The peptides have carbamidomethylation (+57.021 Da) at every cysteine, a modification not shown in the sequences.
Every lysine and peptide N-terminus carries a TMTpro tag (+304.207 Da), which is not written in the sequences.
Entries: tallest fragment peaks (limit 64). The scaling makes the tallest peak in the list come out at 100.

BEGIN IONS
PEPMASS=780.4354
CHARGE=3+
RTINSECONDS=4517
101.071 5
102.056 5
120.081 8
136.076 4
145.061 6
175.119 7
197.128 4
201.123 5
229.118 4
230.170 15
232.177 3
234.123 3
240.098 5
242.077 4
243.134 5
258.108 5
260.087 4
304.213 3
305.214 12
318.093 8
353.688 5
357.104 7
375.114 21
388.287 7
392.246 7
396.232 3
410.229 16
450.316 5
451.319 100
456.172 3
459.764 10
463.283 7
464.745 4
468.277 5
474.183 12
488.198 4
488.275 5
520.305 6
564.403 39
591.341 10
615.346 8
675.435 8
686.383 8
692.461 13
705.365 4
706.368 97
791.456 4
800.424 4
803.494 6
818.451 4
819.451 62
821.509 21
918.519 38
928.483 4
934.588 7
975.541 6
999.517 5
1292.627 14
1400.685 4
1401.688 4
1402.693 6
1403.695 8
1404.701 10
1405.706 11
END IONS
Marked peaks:
101.071: imm(Q)
102.056: imm(E)
145.061: int(GS)
201.123: int(DI-CO)
229.118: int(DI)
240.098: int(EQ-H2O)
242.077: int(GSD-H2O)
243.134: int(IE)
258.108: int(EQ)
260.087: int(GSD)
305.214: whole tag
318.093: int(SDD)
375.114: int(GSDD)
392.246: b1
451.319: y1
463.283: b2
520.305: b3
564.403: y2
591.341: b4
675.435: y3-NH3
692.461: y3
706.368: b5
791.456: a6
803.494: y4-H2O
819.451: b6
821.509: y4
918.519: b7
934.588: y5
975.541: b8
1292.627: b11
1405.706: b12
Candidate: SAGADIVGSDDLIEQIK (prob. 99%)
Modifications: only the fixed ones
Chemical formula: C89[13C]14H173N21[15N]4O35
Calculated monoisotopic mass: 2338.2877 Da
Precursor mass error: -1.4 ppm
Intensity explained: 73%
Bonds covered: 14 of 16
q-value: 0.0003
Measured neutral mass: 2338.284 Da

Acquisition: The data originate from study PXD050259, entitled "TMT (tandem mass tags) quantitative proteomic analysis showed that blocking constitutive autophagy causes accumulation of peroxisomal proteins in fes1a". This sample is of Arabidopsis thaliana origin. Experimental condition: material: seedlings; medium: MS solid medium. Proteolysis: trypsin. MS/MS on Q Exactive HF, fragmentation by HCD.